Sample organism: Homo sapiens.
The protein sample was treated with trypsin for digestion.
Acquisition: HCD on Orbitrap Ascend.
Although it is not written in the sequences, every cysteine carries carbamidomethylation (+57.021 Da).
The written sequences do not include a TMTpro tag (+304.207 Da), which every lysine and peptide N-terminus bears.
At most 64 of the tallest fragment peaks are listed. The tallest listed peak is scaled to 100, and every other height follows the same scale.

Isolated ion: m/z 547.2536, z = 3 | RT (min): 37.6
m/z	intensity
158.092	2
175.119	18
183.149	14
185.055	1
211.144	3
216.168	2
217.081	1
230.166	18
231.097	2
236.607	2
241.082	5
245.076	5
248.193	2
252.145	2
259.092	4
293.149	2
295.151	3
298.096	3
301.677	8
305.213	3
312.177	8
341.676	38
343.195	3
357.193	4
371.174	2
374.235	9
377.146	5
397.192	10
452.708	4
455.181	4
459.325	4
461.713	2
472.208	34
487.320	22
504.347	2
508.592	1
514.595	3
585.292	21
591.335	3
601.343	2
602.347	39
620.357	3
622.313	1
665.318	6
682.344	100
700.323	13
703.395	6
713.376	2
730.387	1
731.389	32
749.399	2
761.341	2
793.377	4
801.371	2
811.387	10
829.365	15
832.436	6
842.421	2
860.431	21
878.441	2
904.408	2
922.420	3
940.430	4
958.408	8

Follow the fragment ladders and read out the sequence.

The neutral mass is 1638.739 Da for the 3+ precursor at m/z 547.2536.

Here is the y series, read from the C-terminus and starting from water plus a proton (19.018):
y1 175.119: +156.101 = R
y2 312.177: +137.058 = H
y? 682.344: +370.167 = a gap, not read here
y? 811.387: +129.043 = E
y? 940.430: +129.043 = E
What is left from the last y ion to MH+: 699.32 = a gap, not read here

b ladder, read from the N-terminal end, beginning with a proton (1.007):
b1 472.208: +471.201 = S(+79.97) with the terminal +304.21
b2 585.292: +113.084 = L/I
b3 700.323: +115.031 = D
b4 829.365: +129.042 = E
b5 958.408: +129.043 = E

Result: S[Phospho]LDEE[370.167]HR, incomplete where a mass is shown. L stands for leucine or isoleucine, which have the same mass.

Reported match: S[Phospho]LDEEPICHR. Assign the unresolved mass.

The gap of 370.167 is PIC[Carbamidomethyl], calculated 370.167.
Calculated mass 1638.740 Da; observed 1638.739 Da.

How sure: 99%
Marked peaks: 175.119 y1, 312.177 y2, 236.607 y3++, 293.149 y4++, 682.344 y5, 341.676 y5++, 811.387 y6, 940.430 y7, 472.208 b1, 585.292 b2, 700.323 b3, 829.365 b4, 958.408 b5, 158.092 y1-NH3, 295.151 y2-NH3, 455.181 y3-NH3, 665.318 y5-NH3, 793.377 y6-H2O, 397.192 y6-H2O++, 922.420 y7-H2O, 461.713 y7-H2O++, 487.320 b2-H3PO4, 602.347 b3-H3PO4, 731.389 b4-H3PO4, 860.431 b5-H3PO4, 801.371 a4, 514.595 p-H3PO4+++, 183.149 internal-PI-CO, 211.144 internal-PI, 217.081 internal-DE-CO, 231.097 internal-EE-CO, 241.082 internal-EE-H2O, 245.076 internal-DE, 259.092 internal-EE, 298.096 internal-CH, 371.174 internal-PIC, 305.213 tag ion